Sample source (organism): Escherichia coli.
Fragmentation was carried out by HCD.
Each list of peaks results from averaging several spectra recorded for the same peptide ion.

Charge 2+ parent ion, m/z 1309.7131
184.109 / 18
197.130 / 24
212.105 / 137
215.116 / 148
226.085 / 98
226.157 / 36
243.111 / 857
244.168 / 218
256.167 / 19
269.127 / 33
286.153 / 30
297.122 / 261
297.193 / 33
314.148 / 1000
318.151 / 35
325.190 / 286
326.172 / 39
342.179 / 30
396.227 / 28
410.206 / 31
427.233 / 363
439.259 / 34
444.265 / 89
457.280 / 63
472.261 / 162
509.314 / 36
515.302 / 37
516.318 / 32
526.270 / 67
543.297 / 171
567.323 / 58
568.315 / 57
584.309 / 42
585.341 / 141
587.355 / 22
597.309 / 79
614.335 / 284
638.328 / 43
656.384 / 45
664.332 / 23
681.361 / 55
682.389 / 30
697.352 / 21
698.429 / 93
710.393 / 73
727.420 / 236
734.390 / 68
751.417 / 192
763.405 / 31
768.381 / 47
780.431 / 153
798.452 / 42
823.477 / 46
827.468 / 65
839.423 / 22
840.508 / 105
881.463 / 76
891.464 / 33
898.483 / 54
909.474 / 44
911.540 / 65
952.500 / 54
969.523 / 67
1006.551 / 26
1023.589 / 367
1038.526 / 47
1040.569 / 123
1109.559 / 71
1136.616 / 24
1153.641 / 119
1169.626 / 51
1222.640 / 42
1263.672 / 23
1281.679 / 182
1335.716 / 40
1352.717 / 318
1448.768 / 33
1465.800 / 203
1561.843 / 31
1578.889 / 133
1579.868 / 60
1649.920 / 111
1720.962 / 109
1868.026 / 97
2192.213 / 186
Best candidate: [+57.0215]-NAALPNLFAALLAEEPVEIQNVPK
How sure: 99%
Molecular formula: C119H192N30O36
Share of listed intensity explained: 80%
Backbone bonds with an ion: 17 of 23
Residues whose order the peaks leave open: N1-A2, P5-N6, P16-V17, N21-V22, P23-K24
What each peak is: PN-CO internal 184.109 | PV internal 197.130 | PN internal 212.105 | a2 215.116 | b2-NH3 226.085 | y2-H2O 226.157 | b2 243.111 | y2 244.168 | AAL internal 256.167 | a3 286.153 | b3-NH3 297.122 | b3 314.148 | LPN internal 325.190 | EPV internal 326.172 | QNV internal 342.179 | ALPN internal 396.227 | b4-NH3 410.206 | b4 427.233 | PVEI internal 439.259 | y4 457.280 | PNLF internal 472.261 | PNLFA internal 543.297 | PVEIQ internal 567.323 | y5-NH3 568.315 | y5 585.341 | PNLFAA internal 614.335 | b6 638.328 | PVEIQN internal 681.361 | y6 698.429 | b7-NH3 734.390 | b7 751.417 | y7 827.468 | b8-NH3 881.463 | b8 898.483 | b9-NH3 952.500 | b9 969.523 | y9 1023.589 | b10 1040.569 | b11-NH3 1136.616 | b11 1153.641 | y11-H2O 1263.672 | y11 1281.679 | y12 1352.717 | y13 1465.800 | y14 1578.889 | y14 iso1 1579.868 | y15 1649.920 | y16 1720.962 | y17 1868.026 | y20 2192.213